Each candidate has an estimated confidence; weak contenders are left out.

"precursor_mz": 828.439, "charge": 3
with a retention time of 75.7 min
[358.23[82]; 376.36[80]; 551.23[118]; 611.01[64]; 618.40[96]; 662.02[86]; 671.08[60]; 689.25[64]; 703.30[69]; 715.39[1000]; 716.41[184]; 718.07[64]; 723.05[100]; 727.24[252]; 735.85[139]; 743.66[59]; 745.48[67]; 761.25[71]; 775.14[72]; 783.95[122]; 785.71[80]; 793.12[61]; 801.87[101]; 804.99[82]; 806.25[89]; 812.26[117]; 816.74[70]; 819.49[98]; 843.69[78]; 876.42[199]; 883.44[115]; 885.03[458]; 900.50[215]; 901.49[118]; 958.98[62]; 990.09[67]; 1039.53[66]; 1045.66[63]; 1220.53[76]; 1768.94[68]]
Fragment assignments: 376.36: y1 | 618.40: y3 | 715.39: y4 | 843.69: y5 | 900.50: y6 | 551.23: y8²⁺ | 689.25: y10²⁺ | 1220.53: b10 | 611.01: b10²⁺ | 735.85: b12²⁺ | 1768.94: b15 | 885.03: b15²⁺ | 990.09: b17²⁺ | 883.44: y6-NH3 | 1045.66: b18-H2O²⁺ | 358.23: y1-H2O or y4²⁺ | 727.24: b12-H2O²⁺ or b12-NH3²⁺ | 812.26: b14-H2O²⁺ or b14-NH3²⁺ | 876.42: b15-NH3²⁺ or b15-H2O²⁺ | 716.41: y4+i | 901.49: y6+i
Proposed sequence: YTDHLQSYVIYSLGQPLEK[+229.1629] 0.99
Formula: C112[13C]4H176N25[15N]O34
Explained intensity: 71%
Bond coverage: 10 of 18
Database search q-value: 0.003
Precursor neutral mass: 2482.295 Da

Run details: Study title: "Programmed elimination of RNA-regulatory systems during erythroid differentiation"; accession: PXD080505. The study covers Homo sapiens and Mus musculus. The study asks how the CTLH (GID) ubiquitin ligase complex, directed by YPEL5, eliminates RNA-regulatory proteins during late erythropoiesis. These runs are the 12 basic reversed-phase fractions of one TMT-multiplexed proteomics experiment on sorted blood reticulocytes, apparently comparing mice deficient in UBE2H or MAEA (CTLH pathway components) with controls. Conditions of this sample: material: sorted blood reticulocytes; method: TMT multiplexed, SPS-MS3 with FAIMS; fraction: BPRP fraction 09. Proteolysis was carried out with trypsin. For these spectra the fragmentation method was CID. Fragment masses are of low resolution, good to about 0.5 m/z.